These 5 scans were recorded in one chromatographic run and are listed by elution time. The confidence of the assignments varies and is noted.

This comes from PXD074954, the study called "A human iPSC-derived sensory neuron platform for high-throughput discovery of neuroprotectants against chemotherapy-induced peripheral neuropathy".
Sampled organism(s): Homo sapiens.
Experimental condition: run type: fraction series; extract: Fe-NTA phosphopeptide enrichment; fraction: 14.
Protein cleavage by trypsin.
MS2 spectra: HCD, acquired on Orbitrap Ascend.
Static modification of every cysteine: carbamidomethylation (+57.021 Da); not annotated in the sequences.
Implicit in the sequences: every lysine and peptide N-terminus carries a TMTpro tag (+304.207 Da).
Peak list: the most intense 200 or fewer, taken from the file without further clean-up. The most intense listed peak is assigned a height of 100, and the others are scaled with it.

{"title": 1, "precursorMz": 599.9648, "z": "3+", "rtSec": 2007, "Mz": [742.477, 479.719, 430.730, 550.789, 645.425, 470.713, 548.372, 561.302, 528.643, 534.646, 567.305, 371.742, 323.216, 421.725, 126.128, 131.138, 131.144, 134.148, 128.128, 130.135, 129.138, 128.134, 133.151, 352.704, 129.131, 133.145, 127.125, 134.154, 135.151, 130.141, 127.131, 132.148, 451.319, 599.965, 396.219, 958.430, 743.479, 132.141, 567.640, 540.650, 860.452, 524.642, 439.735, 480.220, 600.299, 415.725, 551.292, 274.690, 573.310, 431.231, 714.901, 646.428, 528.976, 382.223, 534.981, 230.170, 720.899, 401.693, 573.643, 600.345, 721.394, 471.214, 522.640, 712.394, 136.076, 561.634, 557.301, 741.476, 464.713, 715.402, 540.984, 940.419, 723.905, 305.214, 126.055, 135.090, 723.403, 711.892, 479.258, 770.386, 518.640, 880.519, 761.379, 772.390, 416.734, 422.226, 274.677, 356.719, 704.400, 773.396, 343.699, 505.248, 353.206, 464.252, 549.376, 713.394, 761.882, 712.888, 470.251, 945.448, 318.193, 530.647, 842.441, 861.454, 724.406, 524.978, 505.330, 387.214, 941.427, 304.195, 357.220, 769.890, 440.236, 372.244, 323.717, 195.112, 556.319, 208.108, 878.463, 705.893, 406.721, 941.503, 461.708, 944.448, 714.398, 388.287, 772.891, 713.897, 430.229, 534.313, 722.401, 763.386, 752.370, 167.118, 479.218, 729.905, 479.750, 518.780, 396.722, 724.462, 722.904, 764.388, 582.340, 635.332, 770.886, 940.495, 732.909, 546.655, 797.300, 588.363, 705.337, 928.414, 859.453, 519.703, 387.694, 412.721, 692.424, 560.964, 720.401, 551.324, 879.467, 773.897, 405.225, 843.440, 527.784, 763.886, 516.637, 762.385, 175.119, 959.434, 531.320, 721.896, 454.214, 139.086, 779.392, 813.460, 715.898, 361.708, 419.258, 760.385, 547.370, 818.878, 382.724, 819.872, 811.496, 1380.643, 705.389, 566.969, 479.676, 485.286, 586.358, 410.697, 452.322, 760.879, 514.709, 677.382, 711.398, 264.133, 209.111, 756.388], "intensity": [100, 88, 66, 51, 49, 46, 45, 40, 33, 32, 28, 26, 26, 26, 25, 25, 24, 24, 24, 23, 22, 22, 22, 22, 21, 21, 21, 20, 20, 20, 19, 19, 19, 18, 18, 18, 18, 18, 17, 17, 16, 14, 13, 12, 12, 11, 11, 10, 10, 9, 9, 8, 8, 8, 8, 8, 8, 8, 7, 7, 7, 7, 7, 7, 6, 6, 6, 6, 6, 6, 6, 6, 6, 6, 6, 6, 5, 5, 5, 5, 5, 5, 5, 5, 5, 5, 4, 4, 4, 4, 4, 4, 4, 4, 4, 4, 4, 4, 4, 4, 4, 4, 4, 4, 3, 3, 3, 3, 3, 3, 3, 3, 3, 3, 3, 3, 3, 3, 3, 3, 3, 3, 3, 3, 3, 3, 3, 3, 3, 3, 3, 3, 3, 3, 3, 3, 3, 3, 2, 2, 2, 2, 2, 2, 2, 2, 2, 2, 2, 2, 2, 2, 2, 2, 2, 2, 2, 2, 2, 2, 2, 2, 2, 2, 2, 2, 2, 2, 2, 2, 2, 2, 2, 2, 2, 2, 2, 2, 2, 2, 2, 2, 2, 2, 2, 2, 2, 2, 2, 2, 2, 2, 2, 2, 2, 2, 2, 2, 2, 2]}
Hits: {"SRSS(ph)SS(ph)PPPK": "fairly confident, 85%", "SRS(ph)SSS(ph)PPPK": "doubtful, 5%"}
Calculated mass: 1796.8720 Da
Residues the ladder does not order: S1-R2, S5-S6
Interpreted peaks (first sequence): y4 742.477, b6-H3PO4++ 479.719, y3 645.425, y2 548.372, precursor-H3PO4+++ 567.305, y4++ 371.742, y3++ 323.216, reporter ion 126.128, reporter ion 131.138, reporter ion 131.144, reporter ion 134.148, reporter ion 128.128, reporter ion 130.135, reporter ion 129.138, reporter ion 128.134, reporter ion 133.151, b4-H3PO4++ 352.704, reporter ion 129.131, reporter ion 133.145, reporter ion 127.125, reporter ion 134.154, reporter ion 135.151, reporter ion 130.141, reporter ion 127.131, reporter ion 132.148, y1 451.319, precursor+++ 599.965, b5-H3PO4++ 396.219, b6-H3PO4 958.430, y4 13C 743.479, reporter ion 132.141, precursor-H3PO4+++ 13C 567.640, b6-H3PO4++ 13C 480.220, precursor+++ 13C 600.299, y2++ 274.690, y3 13C 646.428, b4++ 401.693, intact tag 305.214, b2++ 274.677, b4-H3PO4 704.400, b4-H3PO4++ 13C 353.206, y2 13C 549.376, b3++ 318.193, y4++ 13C 372.244, y3++ 13C 323.717, int PP 195.112, int PP-CO 167.118, b5-H3PO4++ 13C 396.722, y4-H2O 724.462, b6-H2O++ 519.703, b6-H3PO4 13C 959.434, b2-NH3 531.320, y5-H3PO4 811.496, y1 13C 452.322

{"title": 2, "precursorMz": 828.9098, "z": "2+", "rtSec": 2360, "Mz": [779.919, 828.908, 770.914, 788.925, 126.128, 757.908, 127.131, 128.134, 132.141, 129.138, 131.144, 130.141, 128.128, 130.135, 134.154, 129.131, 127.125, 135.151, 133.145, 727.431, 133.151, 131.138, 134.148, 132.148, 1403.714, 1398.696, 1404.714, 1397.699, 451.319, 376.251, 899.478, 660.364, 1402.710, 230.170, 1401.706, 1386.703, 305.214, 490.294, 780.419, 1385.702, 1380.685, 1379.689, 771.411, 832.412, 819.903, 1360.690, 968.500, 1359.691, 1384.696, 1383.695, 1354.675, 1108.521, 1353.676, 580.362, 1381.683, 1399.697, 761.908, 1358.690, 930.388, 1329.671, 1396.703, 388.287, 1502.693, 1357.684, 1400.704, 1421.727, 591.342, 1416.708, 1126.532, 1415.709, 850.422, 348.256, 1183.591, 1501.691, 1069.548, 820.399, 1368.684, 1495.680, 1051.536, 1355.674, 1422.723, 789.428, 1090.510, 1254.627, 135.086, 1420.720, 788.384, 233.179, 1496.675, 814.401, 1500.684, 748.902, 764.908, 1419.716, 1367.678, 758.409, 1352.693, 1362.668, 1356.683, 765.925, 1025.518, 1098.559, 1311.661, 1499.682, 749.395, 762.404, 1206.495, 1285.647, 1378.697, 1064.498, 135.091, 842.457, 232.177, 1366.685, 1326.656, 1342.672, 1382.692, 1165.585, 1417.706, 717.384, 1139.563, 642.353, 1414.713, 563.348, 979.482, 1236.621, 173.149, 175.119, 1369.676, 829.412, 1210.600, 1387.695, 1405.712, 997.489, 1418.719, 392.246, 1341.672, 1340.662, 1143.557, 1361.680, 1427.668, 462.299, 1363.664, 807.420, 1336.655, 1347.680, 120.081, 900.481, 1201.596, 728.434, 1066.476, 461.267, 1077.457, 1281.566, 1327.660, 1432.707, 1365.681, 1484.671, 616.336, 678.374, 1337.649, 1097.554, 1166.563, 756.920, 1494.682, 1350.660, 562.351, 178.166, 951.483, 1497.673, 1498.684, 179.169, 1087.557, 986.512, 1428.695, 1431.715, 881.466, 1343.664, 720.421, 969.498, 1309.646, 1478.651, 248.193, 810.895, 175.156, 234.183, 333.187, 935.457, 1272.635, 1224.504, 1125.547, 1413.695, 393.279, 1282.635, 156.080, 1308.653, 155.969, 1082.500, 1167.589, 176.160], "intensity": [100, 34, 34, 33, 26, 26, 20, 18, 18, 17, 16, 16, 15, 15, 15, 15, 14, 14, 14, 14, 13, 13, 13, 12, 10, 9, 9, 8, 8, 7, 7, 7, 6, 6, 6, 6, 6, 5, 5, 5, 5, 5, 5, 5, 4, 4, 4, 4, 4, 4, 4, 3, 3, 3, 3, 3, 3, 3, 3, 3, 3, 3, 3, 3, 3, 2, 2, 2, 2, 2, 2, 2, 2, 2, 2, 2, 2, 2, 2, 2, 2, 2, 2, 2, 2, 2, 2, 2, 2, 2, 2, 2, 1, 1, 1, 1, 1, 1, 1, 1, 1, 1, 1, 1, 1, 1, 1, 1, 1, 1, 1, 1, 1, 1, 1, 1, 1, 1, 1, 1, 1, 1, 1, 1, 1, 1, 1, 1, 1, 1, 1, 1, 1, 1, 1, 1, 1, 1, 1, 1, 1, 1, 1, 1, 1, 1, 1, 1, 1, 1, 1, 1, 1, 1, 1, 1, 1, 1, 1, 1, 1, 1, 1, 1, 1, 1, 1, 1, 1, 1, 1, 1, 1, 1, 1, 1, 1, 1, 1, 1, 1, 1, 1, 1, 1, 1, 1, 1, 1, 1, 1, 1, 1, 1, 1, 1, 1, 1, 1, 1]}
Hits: {"ANTS(ph)GDFEK": "confident, 98%"}
Calculated mass: 1655.8053 Da
Residues the ladder does not order: none
Interpreted peaks: precursor-H3PO4++ 779.919, precursor++ 828.908, reporter ion 126.128, reporter ion 127.131, reporter ion 128.134, reporter ion 132.141, reporter ion 129.138, reporter ion 131.144, reporter ion 130.141, reporter ion 128.128, reporter ion 130.135, reporter ion 134.154, reporter ion 129.131, reporter ion 127.125, reporter ion 135.151, reporter ion 133.145, y3 727.431, reporter ion 133.151, reporter ion 131.138, reporter ion 134.148, reporter ion 132.148, y1 451.319, b1 376.251, y5 899.478, b4-H3PO4 660.364, intact tag 305.214, b2 490.294, precursor-H3PO4++ 13C 780.419, b6-H3PO4 832.412, precursor-H2O++ 819.903, y6-H3PO4 968.500, b8-H3PO4 1108.521, y2 580.362, b6 930.388, b3 591.342, a1 348.256, y8-H3PO4 1183.591, y7-H3PO4 1069.548, precursor-H2O++ 13C 820.399, b8 1206.495, y4 842.457, b5-H3PO4 717.384, a3 563.348, b7-H3PO4 979.482, precursor++ 13C 829.412, a2 462.299, imm F 120.081, y5 13C 900.481, y3 13C 728.434, y6 1066.476, b7 1077.457, y8 1281.566, y2-H2O 562.351, y5-H2O 881.466, y6-H3PO4 13C 969.498

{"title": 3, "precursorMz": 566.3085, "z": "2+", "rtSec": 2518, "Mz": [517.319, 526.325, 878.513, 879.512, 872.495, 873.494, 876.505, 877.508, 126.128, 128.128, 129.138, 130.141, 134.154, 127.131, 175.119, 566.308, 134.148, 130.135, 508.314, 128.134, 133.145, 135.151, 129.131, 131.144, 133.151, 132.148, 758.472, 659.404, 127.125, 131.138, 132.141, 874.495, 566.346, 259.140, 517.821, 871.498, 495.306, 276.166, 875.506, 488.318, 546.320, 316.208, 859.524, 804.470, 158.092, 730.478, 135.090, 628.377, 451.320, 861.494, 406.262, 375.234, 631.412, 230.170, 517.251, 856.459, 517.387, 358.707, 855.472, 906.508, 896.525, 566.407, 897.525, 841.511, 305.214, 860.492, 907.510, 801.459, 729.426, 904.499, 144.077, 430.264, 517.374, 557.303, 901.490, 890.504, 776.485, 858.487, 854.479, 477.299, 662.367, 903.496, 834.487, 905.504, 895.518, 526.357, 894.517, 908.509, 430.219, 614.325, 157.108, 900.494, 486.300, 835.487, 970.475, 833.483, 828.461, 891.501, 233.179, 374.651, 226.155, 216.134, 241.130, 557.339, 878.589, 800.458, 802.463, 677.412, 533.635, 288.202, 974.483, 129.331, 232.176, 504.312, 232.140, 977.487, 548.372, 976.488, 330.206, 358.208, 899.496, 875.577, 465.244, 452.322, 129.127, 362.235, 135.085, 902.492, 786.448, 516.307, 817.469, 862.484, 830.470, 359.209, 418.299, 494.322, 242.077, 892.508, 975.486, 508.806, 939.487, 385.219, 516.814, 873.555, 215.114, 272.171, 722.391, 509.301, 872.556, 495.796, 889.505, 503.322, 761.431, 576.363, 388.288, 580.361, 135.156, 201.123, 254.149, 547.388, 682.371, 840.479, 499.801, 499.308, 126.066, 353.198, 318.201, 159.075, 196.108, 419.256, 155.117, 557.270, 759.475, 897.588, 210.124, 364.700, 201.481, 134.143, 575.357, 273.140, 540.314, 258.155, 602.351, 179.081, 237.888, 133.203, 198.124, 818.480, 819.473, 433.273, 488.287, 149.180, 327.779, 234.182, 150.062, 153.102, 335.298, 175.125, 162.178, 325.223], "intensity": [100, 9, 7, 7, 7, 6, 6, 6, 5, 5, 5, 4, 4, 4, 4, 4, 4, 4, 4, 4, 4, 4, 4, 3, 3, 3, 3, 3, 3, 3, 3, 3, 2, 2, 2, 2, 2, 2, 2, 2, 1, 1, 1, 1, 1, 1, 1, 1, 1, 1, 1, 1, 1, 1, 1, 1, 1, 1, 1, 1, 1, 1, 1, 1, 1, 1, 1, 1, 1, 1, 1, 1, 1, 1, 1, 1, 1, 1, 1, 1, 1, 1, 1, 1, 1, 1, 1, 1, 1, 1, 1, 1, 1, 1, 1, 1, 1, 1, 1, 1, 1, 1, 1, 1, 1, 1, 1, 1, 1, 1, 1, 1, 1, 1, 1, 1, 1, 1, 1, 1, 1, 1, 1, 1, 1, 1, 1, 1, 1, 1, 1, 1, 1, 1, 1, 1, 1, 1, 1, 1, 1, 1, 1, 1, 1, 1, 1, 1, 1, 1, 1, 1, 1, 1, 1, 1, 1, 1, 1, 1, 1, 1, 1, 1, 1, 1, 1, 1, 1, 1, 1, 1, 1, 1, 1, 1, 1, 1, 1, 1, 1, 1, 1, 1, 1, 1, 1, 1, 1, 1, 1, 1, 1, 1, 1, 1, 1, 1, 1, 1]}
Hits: {"TAS(ph)LVTR": "tentative, 55%", "T(ph)ASLVTR": "tentative, 45%"}
Interpreted peaks (first sequence): precursor-H3PO4++ 517.319, reporter ion 126.128, reporter ion 128.128, reporter ion 129.138, reporter ion 130.141, reporter ion 134.154, reporter ion 127.131, y1 175.119, precursor++ 566.308, reporter ion 134.148, reporter ion 130.135, reporter ion 128.134, reporter ion 133.145, reporter ion 135.151, reporter ion 129.131, reporter ion 131.144, reporter ion 133.151, reporter ion 132.148, b5-H3PO4 758.472, b4-H3PO4 659.404, reporter ion 127.125, reporter ion 131.138, reporter ion 132.141, y2-NH3 259.140, precursor-H3PO4++ 13C 517.821, y2 276.166, y4 488.318, b3-H3PO4 546.320, b6-H3PO4 859.524, y1-NH3 158.092, y6-H3PO4 628.377, b1 406.262, y3 375.234, b5 856.459, intact tag 305.214, precursor-H2O++ 557.303, b2 477.299, y1-H2O 157.108, y5-H3PO4 557.339, y3-NH3 358.208, reporter ion 129.127, b6-H2O 939.487, reporter ion 135.156, int VT 201.123, b5-H3PO4 13C 759.475, reporter ion 134.143, y2-H2O 258.155

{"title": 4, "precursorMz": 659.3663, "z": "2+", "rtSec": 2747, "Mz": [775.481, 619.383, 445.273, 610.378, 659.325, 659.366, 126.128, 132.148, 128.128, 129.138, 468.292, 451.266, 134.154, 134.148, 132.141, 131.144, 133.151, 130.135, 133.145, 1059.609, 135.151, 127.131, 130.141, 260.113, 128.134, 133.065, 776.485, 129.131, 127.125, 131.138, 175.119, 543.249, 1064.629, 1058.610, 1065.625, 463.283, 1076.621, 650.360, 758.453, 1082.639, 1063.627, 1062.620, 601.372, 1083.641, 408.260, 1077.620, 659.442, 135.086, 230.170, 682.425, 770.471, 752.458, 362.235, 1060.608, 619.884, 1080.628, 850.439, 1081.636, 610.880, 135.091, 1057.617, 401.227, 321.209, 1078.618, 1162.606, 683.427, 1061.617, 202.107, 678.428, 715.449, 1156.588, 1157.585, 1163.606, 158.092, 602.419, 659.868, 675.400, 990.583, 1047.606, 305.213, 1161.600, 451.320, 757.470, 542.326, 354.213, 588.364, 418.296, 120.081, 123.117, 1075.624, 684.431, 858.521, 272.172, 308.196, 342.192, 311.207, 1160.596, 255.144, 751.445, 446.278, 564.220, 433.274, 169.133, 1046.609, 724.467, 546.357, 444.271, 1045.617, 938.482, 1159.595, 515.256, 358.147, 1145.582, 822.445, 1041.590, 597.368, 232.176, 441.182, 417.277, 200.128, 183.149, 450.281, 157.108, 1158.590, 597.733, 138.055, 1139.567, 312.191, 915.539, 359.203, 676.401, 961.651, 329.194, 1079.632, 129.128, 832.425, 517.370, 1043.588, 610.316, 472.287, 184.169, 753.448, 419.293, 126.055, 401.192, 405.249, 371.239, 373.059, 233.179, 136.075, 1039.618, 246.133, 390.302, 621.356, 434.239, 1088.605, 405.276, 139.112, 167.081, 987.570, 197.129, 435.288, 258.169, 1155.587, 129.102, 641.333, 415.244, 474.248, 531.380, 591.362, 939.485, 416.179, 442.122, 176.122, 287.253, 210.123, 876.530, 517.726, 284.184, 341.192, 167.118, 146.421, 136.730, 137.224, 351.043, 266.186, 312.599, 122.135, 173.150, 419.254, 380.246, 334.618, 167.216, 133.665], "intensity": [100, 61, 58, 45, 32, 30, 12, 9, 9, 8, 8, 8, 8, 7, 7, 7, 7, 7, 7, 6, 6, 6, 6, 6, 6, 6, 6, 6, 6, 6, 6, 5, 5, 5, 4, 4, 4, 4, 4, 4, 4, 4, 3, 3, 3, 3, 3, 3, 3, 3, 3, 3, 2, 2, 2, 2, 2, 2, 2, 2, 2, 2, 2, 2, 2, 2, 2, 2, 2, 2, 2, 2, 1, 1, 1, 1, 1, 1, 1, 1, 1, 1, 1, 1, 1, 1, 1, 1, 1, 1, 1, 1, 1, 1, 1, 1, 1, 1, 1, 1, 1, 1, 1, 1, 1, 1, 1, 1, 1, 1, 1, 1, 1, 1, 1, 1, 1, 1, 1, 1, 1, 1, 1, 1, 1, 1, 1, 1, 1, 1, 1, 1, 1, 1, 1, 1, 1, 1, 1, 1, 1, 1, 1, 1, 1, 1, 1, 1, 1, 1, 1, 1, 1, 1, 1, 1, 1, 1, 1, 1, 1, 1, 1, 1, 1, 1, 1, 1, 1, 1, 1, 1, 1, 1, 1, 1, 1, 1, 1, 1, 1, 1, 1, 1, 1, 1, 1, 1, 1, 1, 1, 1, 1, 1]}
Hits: {"GT(ph)PPLPPVR": "confident, 99%"}
Calculated mass: 1316.7178 Da
Residues the ladder does not order: P4-L5, P7-V8
Interpreted peaks: y7 775.481, b2-H3PO4 445.273, precursor-H3PO4++ 610.378, precursor++ 659.366, reporter ion 126.128, reporter ion 132.148, reporter ion 128.128, reporter ion 129.138, y4 468.292, y4-NH3 451.266, reporter ion 134.154, reporter ion 134.148, reporter ion 132.141, reporter ion 131.144, reporter ion 133.151, reporter ion 130.135, reporter ion 133.145, reporter ion 135.151, reporter ion 127.131, reporter ion 130.141, reporter ion 128.134, y7 13C 776.485, reporter ion 129.131, reporter ion 127.125, reporter ion 131.138, y1 175.119, b2 543.249, precursor-H2O++ 650.360, y7-NH3 758.453, int PPLPPV 601.372, b5-H3PO4 752.458, b1 362.235, b5 850.439, precursor-H3PO4++ 13C 610.880, y6 678.428, y1-NH3 158.092, precursor++ 13C 659.868, intact tag 305.213, b3-H3PO4 542.326, y3-NH3 354.213, y8-H3PO4 858.521, int PPL 308.196, b2-H3PO4 13C 446.278, int PV-CO 169.133, y8-H2O 938.482, a2 515.256, a5 822.445, y4-H2O 450.281, y1-H2O 157.108, reporter ion 129.128, b5-H2O 832.425, int PPLP 405.249, y3 371.239, int PV 197.129, y8-H2O 13C 939.485, y1 13C 176.122

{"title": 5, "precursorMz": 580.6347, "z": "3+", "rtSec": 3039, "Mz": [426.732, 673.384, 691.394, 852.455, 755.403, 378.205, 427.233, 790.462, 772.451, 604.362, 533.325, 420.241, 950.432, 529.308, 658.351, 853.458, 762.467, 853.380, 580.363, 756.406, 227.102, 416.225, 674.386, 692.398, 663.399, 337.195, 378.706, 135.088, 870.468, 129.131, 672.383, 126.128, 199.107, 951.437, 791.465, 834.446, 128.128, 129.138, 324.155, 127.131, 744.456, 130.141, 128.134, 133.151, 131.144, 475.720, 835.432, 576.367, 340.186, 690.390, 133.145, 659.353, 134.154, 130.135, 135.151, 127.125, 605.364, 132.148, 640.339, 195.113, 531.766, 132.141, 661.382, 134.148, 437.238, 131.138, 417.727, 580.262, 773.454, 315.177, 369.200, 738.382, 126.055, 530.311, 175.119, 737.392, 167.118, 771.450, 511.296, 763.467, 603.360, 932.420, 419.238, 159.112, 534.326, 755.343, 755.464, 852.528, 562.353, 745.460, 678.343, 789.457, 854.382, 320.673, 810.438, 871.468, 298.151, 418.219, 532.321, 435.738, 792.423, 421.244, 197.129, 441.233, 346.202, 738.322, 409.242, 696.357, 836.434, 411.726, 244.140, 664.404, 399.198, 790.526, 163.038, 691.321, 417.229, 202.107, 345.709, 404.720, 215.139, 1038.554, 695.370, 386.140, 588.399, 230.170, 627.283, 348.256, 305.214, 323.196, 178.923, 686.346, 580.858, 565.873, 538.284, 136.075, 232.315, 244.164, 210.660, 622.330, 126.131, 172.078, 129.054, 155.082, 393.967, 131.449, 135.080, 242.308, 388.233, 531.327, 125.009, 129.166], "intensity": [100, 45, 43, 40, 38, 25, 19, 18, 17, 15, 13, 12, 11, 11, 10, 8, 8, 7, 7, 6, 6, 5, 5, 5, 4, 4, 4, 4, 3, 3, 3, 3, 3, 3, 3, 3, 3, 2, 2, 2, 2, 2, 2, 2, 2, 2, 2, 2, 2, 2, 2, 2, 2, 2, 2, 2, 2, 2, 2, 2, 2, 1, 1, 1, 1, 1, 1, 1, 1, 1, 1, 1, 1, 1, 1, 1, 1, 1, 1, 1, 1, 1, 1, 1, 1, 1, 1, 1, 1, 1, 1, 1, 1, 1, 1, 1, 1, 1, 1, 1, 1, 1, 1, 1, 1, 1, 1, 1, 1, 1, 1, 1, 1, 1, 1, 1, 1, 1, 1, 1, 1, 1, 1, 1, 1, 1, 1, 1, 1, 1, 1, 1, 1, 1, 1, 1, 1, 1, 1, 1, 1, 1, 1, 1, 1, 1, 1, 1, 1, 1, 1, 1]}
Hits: {"DLASVPPELTAS(ph)R": "leaning, 70%", "DLASVPPELT(ph)ASR": "doubtful, 25%"}
Interpreted peaks (first sequence): y8-H3PO4++ 426.732, b4-H2O 673.384, b4 691.394, y8-H3PO4 852.455, y7-H3PO4 755.403, y7-H3PO4++ 378.205, y8-H3PO4++ 13C 427.233, b5 790.462, b5-H2O 772.451, b3 604.362, b2 533.325, b1 420.241, y8 950.432, y5-H3PO4 529.308, y6-H3PO4 658.351, y8-H3PO4 13C 853.458, a5 762.467, y7 853.380, y7-H3PO4 13C 756.406, int PE 227.102, y4-H3PO4 416.225, b4-H2O 13C 674.386, b4 13C 692.398, a4 663.399, y7-H3PO4++ 13C 378.706, reporter ion 129.131, reporter ion 126.128, int PE-CO 199.107, y8 13C 951.437, b5 13C 791.465, reporter ion 128.128, reporter ion 129.138, int PPE 324.155, reporter ion 127.131, reporter ion 130.141, reporter ion 128.134, reporter ion 133.151, reporter ion 131.144, y8++ 475.720, a3 576.367, int PEL 340.186, reporter ion 133.145, y6-H3PO4 13C 659.353, reporter ion 134.154, reporter ion 130.135, reporter ion 135.151, reporter ion 127.125, b3 13C 605.364, reporter ion 132.148, int PP 195.113, reporter ion 132.141, reporter ion 134.148, int PPEL 437.238, reporter ion 131.138, b5-H2O 13C 773.454, y3-H3PO4 315.177, y5-H3PO4 13C 530.311, y1 175.119, int PP-CO 167.118, a5 13C 763.467, y8-H2O 932.420, b2 13C 534.326, y7 13C 854.382, b1 13C 421.244, int VP 197.129, int PELT 441.233, y6-H2O 738.322, y2-H3PO4 244.140, a4 13C 664.404, y4-H3PO4 13C 417.229, int LT 215.139, y10-H3PO4 1038.554, y5 627.283, intact tag 305.214, int PPELT 538.284, reporter ion 126.131